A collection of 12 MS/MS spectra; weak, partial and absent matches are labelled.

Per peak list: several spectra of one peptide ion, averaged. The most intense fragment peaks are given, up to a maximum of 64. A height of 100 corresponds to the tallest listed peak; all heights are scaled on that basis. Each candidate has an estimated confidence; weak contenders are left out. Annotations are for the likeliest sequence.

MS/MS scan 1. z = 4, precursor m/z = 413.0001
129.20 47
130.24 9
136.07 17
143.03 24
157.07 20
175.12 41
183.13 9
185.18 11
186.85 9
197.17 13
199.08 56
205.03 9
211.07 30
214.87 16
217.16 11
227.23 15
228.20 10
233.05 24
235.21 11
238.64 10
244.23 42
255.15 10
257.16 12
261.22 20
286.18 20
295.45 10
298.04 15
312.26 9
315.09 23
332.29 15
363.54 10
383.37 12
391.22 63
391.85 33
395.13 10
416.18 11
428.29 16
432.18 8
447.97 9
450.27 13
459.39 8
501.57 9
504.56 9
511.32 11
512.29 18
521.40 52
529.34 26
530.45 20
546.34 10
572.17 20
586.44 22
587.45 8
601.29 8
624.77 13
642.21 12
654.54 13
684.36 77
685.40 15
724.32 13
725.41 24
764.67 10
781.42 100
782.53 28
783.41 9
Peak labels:
* 175.12 = y1 +R
* 450.27 = y3 +FK
* 521.40 = y4 +A
* 684.36 = y5 +Y
* 781.42 = y6 +P
* 391.22 = y6^2+
* 447.97 = y7^2+ +L
* 504.56 = y8^2+ +L
* 244.23 = b2 +KD
* 529.34 = b5 +TLA
* 286.18 = y2-NH3
* 511.32 = b5-H2O
* 512.29 = b5-NH3
* 136.07 = immonium Y
* 685.40 = y5 iso1
* 782.53 = y6 iso1
ID: KDTLAILLPYAFKR [firm]
Source protein: Arginine ABC transporter permease protein ArtM (artM, P0AE30)
Stretches of unproven order: K1-D2, T3-A5, F12-K13

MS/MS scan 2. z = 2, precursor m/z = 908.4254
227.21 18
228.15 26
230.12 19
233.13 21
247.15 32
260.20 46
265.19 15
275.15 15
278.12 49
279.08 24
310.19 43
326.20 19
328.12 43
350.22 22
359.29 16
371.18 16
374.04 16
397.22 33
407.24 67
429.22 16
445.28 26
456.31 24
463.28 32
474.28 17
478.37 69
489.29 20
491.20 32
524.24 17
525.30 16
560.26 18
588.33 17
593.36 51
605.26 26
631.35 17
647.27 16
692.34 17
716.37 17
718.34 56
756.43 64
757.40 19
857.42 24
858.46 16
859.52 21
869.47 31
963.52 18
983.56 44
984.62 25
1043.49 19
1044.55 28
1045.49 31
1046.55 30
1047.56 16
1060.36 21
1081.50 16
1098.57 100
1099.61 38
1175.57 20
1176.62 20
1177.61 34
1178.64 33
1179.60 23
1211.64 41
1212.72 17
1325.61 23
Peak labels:
* 260.20 = y2 +LK
* 407.24 = y3 +F
* 478.37 = y4 +A
* 593.36 = y5 +D
* 756.43 = y6 +Y
* 869.47 = y7 +L
* 983.56 = y8 +N
* 1098.57 = y9 +D
* 1211.64 = y10 +L
* 1325.61 = y11 +N
* 328.12 = b3 +E(pyro)SE
* 491.20 = b4 +Y
* 605.26 = b5 +N
* 718.34 = b6 +L
* 1060.36 = b9 +DNL
* 1081.50 = y9-NH3
* 310.19 = b3-H2O
* 588.33 = b5-NH3
* 1043.49 = b9-NH3
* 757.40 = y6 iso1
* 984.62 = y8 iso1
* 1099.61 = y9 iso1
* 1212.72 = y10 iso1
ID: E(pyro)SEYNLDNLYDAFLK [firm]
Source protein: 2-isopropylmalate synthase (leuA, P09151)
Stretches of unproven order: E1-E3, L14-K15

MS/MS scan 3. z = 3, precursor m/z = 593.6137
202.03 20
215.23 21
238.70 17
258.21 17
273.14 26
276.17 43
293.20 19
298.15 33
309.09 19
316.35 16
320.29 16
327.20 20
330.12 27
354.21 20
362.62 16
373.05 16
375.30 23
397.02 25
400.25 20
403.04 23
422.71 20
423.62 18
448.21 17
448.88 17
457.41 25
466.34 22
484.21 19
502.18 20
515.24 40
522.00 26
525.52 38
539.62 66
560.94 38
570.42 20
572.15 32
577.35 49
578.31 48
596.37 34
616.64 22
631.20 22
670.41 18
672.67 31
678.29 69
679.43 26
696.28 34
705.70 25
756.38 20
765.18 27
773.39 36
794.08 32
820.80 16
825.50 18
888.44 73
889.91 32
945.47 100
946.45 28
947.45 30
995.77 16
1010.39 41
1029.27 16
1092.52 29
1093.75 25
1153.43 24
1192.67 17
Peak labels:
* 276.17 = y2 +EK
* 577.35 = y4 +WD
* 678.29 = y5 +T
* 888.44 = y7 +PL
* 945.47 = y8 +G
* 1092.52 = y9 +M(ox)
* 596.37 = y10^2+ +V
* 273.14 = b3 +ANS
* 773.39 = y6-H2O
* 354.21 = b4-H2O
* 670.41 = b7-NH3
* 679.43 = y5 iso1
* 946.45 = y8 iso1
ID: ANSVDTVM(ox)GPLTWDEK [firm]
Source protein: Leu/Ile/Val-binding protein (livJ, P0AD96)
Stretches of unproven order: A1-S3, V4-T6, P10-L11, W13-D14, E15-K16

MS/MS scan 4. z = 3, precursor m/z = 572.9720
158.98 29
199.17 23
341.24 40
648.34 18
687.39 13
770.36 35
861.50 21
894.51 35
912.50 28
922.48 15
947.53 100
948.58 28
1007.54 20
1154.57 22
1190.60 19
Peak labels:
* 947.53 = y9
* 1190.60 = y12 +DGA
* 770.36 = b9
* 341.24 = a4 or b8-H2O^2+
* 948.58 = y9 iso1
ID: IGVVSADGASTLDALEAK [tentative]

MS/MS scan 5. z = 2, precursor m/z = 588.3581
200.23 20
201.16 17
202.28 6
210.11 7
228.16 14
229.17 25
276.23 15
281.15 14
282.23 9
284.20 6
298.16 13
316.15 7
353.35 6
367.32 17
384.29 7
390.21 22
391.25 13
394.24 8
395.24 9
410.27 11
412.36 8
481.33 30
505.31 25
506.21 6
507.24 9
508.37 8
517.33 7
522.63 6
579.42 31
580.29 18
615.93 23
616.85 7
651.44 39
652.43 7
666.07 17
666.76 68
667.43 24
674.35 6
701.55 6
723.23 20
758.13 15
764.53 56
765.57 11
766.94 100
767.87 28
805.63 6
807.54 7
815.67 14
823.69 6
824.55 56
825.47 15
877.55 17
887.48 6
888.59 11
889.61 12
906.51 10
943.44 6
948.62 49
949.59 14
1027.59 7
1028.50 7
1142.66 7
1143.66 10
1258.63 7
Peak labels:
* 276.23 = y2 +EK
* 764.53 = y8
* 877.55 = y9 +I
* 948.62 = y10 +A
* 228.16 = b2 +QV
* 412.36 = b4 +AI
* 701.55 = b7 +L(+6)AV
* 210.11 = b2-H2O
* 281.15 = b3-H2O
* 394.24 = b4-H2O
* 395.24 = b4-NH3
* 200.23 = a2
* 384.29 = a4
* 579.42 = precursor-H2O^2+
* 765.57 = y8 iso1
* 949.59 = y10 iso1
ID: QVAIL(+6)AVAGAEK [good]
Source protein: ATP synthase subunit b (atpF, P0ABA0)
Stretches of unproven order: Q1-V2, L5-V7, A8-A10, E11-K12

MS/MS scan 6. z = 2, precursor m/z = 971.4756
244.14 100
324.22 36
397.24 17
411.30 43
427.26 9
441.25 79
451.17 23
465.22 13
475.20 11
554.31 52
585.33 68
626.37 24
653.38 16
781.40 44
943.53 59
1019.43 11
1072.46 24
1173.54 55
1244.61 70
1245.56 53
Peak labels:
* 943.53 = y8
* 1072.46 = y9 +E
* 1173.54 = y10 +T
* 1244.61 = y11 +A
* 585.33 = b5
* 451.17 = y4-H2O
* 324.22 = b3-H2O
* 1245.56 = y11 iso1
ID: EIVNEIATEYPDVELAH [good]
Source protein: 3-isopropylmalate dehydrogenase (leuB, P30125)
Stretches of unproven order: E1-E5, Y10-H17

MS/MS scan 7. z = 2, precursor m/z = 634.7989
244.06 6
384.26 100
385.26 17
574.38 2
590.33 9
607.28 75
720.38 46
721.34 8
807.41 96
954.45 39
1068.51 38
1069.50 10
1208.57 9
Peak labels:
* 607.28 = y5
* 720.38 = y6 +L
* 807.41 = y7 +S
* 954.45 = y8 +F
* 1068.51 = y9 +N
* 590.33 = y5-NH3 or y10-H2O^2+
* 721.34 = y6 iso1
* 1069.50 = y9 iso1
ID: AENFSLN(deam)GYPR [firm]
Source protein: Phosphoethanolamine transferase EptA (eptA, P30845)
Stretches of unproven order: A1-E2, N7-R11

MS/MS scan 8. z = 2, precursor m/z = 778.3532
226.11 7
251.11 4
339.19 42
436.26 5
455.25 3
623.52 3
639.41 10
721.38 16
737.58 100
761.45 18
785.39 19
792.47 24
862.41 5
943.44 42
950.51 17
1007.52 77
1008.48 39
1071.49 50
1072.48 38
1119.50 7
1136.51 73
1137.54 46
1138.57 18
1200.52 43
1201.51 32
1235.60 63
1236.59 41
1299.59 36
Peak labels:
* 785.39 = y6
* 943.44 = y8 +SA
* 1071.49 = y10 +GA
* 1200.52 = y11 +E
* 1299.59 = y12 +V
* 436.26 = y3-NH3
* 339.19 = b3-NH3
* 1072.48 = y10 iso1
* 1201.51 = y11 iso1
ID: QQVEGASAM(ox)GQMFR [fair]; or QQVEGASAMGQM(ox)FR [speculative]
The site of the modification is ambiguous.
Source protein: Protein YdgA (ydgA, P77804)

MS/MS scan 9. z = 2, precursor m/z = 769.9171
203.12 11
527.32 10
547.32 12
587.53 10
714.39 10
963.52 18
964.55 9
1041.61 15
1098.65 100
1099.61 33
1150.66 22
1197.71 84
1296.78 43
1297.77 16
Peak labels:
* 1041.61 = y9
* 1098.65 = y10 +G
* 1197.71 = y11 +V
* 1296.78 = y12 +V
* 1099.61 = y10 iso1
* 1297.77 = y12 iso1
ID: NQVVGTINFQL(+6)DGK [good]
Source protein: D-alanyl-D-alanine carboxypeptidase DacA (dacA, P0AEB2)
Stretches of unproven order: N1-Q2, T6-K14

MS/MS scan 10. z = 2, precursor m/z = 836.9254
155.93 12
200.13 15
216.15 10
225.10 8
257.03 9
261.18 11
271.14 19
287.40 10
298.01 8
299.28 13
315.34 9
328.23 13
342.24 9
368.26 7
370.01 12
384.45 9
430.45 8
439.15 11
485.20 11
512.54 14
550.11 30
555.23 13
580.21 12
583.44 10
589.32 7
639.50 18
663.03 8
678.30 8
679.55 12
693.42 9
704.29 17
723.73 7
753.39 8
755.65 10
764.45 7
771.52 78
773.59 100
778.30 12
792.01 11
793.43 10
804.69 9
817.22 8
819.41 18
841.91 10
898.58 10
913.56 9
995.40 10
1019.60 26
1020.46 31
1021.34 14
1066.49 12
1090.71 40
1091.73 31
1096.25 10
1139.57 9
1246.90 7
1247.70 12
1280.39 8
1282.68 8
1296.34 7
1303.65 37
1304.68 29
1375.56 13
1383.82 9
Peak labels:
* 261.18 = y2 +NK
* 550.11 = y5 +SAM
* 678.30 = y6 +Q
* 1019.60 = y10
* 1090.71 = y11 +A
* 1246.90 = y13 +GV
* 1303.65 = y14 +G
* 200.13 = b3 +AGA
* 299.28 = b4 +V
* 583.44 = b8
* 995.40 = b13
* 693.42 = b10-H2O
* 271.14 = a4
* 342.24 = a5
* 555.23 = a8
* 1091.73 = y11 iso1
* 1304.68 = y14 iso1
ID: AGAVAGGVAGQGVQSAMNK [firm]
Source protein: Outer membrane lipoprotein SlyB (slyB, P0A905)
Stretches of unproven order: A1-A3, G7-V8, G10-V13, S15-M17, N18-K19

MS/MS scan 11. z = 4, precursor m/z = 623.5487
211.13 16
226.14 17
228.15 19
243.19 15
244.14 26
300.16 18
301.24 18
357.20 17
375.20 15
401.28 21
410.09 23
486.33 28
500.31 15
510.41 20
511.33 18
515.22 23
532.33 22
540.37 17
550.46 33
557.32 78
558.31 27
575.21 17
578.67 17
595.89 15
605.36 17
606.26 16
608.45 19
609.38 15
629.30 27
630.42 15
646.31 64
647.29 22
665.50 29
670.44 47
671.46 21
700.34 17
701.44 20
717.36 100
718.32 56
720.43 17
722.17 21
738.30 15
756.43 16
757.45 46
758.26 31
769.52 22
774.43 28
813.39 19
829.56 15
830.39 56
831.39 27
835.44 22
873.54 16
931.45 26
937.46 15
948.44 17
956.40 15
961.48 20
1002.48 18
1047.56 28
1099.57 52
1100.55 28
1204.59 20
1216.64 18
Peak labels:
* 532.33 = y4
* 717.36 = y6 +AN
* 830.39 = y7 +I
* 961.48 = y8 +M
* 1204.59 = y10 +NE
* 738.30 = y13^2+ +SAL
* 575.21 = b6
* 774.43 = b8 +AQ
* 701.44 = b14^2+
* 515.22 = y4-NH3
* 700.34 = y6-NH3
* 813.39 = y7-NH3
* 557.32 = b6-H2O
* 629.30 = y5-NH3 or b7-NH3
* 646.31 = y5 or b7
* 558.31 = b6-H2O iso1
* 718.32 = y6 iso1
ID: ATSSDLAQIESALNEMIANNQDR [good]
Source protein: Galactonate operon transcriptional repressor (dgoR, P31460)
Stretches of unproven order: A1-L6, A7-Q8, I9-E10, S11-L13, A18-N19, N20-R23

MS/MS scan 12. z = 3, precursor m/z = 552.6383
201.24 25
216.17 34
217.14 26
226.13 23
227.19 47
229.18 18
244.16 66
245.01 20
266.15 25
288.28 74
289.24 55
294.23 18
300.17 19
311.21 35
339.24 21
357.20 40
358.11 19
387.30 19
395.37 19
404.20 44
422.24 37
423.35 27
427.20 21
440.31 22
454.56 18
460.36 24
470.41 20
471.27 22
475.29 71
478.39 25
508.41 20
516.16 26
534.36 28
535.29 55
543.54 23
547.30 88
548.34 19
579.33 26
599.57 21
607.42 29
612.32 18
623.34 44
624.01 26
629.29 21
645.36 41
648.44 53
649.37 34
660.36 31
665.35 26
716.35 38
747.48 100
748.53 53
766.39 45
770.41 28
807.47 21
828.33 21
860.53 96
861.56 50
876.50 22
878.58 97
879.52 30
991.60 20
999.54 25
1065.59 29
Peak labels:
* 288.28 = y2 +IR
* 460.36 = y4 +GD
* 547.30 = y5 +S
* 660.36 = y6 +L
* 623.34 = y11^2+
* 227.19 = b2 +LL
* 508.41 = b5 +PSP
* 548.34 = y5 iso1
ID: LLPSPPVEYLSGDIR [good]
Source protein: Uncharacterized ABC transporter ATP-binding protein YejF (yejF, P33916)
Stretches of unproven order: P3-S4, P6-Y9, G12-D13, I14-R15

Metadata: The sample comes from Escherichia coli. MS2 fragmentation method: HCD. Fragments were measured at unit resolution, so match them within 0.5 m/z.